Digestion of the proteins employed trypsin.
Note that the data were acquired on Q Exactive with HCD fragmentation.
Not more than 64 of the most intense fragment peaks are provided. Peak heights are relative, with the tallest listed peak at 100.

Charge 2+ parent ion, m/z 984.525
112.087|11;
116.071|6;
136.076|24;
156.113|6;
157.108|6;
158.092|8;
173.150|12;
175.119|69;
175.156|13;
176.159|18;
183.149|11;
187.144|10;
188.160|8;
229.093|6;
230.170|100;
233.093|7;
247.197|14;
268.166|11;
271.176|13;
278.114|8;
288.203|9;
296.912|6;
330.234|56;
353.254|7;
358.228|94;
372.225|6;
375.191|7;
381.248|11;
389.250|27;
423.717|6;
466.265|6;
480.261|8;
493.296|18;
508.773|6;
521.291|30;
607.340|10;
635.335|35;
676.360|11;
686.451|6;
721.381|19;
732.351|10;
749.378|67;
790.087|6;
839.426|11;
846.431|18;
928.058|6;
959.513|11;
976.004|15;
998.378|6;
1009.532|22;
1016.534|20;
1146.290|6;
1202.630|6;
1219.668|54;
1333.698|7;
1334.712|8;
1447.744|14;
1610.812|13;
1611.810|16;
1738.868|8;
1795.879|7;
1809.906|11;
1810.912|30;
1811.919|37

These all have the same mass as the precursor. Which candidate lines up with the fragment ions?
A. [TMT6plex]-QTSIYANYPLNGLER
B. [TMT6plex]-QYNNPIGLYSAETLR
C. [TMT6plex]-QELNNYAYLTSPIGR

Answer: B

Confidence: very strong
Matched peaks: 230.170 = cleaved tag, 358.228 = b1, 175.119 = y1, 749.378 = b4, 330.234 = a1, 1219.668 = y11, 635.335 = b3, 521.291 = b2, 389.250 = y3, 136.076 = imm(Y), 1009.532 = y9, 1016.534 = b7, 721.381 = a4, 846.431 = b5, 493.296 = a2, 1611.810 = y14 13C, 976.004 = precursor-NH3++, 1447.744 = y13, 271.176 = y2-NH3, 1610.812 = y14, 112.087 = imm(R-NH3), 676.360 = y6, 839.426 = y7, 268.166 = internal-PIG, 381.248 = internal-PIGL, 959.513 = b6, 732.351 = b4-NH3, 607.340 = a3, 288.203 = y2, 1334.712 = y12 13C, 278.114 = internal-YN, 158.092 = y1-NH3, 1333.698 = y12, 1202.630 = y11-NH3, 372.225 = y3-NH3, 229.093 = internal-NN, 157.108 = y1-H2O